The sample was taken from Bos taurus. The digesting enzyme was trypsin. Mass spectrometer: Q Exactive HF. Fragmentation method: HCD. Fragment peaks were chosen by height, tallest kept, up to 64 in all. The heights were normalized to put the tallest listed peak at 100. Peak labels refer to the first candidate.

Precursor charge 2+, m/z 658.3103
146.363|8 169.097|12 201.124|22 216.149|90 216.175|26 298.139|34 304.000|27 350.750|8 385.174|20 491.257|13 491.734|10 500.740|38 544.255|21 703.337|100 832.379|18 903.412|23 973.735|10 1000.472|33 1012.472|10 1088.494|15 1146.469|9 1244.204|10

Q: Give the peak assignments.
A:
ion	m/z
y6+	703.337
y9++	500.740
b3-H2O+	298.139
y9+	1000.472
y8+	903.412
a2+	201.124
y10++	544.255
internal SPAE	385.174
y7+	832.379
y4+	491.257
internal PA	169.097
y9-H2O++	491.734

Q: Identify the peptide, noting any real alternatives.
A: EVSPAEPDSQTR (almost certain)

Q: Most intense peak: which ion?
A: m/z 703.337 corresponds to y6+, i.e. the last 6 residues (PDSQTR), charge 1+.

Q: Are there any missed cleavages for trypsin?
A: There are none.

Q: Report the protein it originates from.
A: Starch-binding domain-containing protein 1 (STBD1, E1BAJ4), residues 175 to 186.

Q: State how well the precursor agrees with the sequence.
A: The calculated m/z equals 658.3099; accordingly, the error equals +0.7 ppm.